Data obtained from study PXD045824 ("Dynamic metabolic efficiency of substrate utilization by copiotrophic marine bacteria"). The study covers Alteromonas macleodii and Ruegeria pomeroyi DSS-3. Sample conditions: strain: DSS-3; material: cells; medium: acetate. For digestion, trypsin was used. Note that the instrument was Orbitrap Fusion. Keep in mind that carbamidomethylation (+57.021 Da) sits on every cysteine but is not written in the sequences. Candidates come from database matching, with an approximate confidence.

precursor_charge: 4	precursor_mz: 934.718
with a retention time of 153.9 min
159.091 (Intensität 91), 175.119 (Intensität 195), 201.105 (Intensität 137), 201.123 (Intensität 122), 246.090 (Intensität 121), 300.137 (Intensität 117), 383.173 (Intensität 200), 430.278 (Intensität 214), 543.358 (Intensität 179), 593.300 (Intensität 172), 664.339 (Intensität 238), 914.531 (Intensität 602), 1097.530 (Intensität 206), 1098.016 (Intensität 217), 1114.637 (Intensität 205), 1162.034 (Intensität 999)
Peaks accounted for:
y1: 175.119
y4: 430.278
y5: 543.358
y8: 914.531
y10: 1114.637
b6: 593.300
b7: 664.339
b22^2: 1097.530
b23^2: 1162.034
internal TV: 201.123
internal PMA: 300.137
Plausible peptides:
1. AIAEAHAPVFYAAGTHPMSAAEEPMATVEELLALAR 0.90
Modifications: none | Monoisotopic mass: 3734.8437 Da | Explained intensity: 81%